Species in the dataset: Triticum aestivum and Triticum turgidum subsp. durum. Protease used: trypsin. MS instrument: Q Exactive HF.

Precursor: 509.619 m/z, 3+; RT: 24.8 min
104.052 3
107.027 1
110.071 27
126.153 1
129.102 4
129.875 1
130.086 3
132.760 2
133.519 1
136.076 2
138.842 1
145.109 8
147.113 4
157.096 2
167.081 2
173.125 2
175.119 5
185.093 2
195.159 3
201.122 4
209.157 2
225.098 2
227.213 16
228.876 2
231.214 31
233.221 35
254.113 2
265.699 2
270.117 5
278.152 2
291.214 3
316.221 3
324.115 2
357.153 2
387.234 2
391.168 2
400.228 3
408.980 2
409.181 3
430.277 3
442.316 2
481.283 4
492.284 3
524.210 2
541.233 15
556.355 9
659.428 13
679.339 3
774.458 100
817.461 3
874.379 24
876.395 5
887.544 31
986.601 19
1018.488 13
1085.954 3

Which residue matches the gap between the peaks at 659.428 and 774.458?
The step is 115.030; aspartate (D) has residue mass 115.027 and matches it.

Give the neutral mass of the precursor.
By the relation M = (m/z − 1.00728) × 3, M is 1525.835 Da.

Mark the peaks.
y2 270.12
y3 357.15
y5 541.23
b1^2+ 209.16
b2^2+ 265.70
b3 659.43
b4 774.46
b5 887.54
b6 986.60
y5-17 524.21
PS-28 internal 157.10
PS-18 internal 167.08
PS internal 185.09
SH internal 225.10
PSSH internal 409.18
H immonium 110.07
whole tag 145.11

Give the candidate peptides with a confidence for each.
[+144.1021]-K[+144.1021]LEDIVPSSHN
P(correct): 0.99
Alternative assignments: nothing close

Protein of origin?
Translation initiation factor 5A C-terminal domain-containing protein (TRITD_5Av1G064180, A0A9R0TJW4, Triticum turgidum), residues 71 to 81; it is shared, with other genes numbering 12.

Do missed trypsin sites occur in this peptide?
Yes, 1: after K1.

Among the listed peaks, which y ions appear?
y2, y3 and y5.

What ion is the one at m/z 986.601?
The ion at m/z 986.601 is b6, corresponding to the first 6 residues (KLEDIV), charge 1+.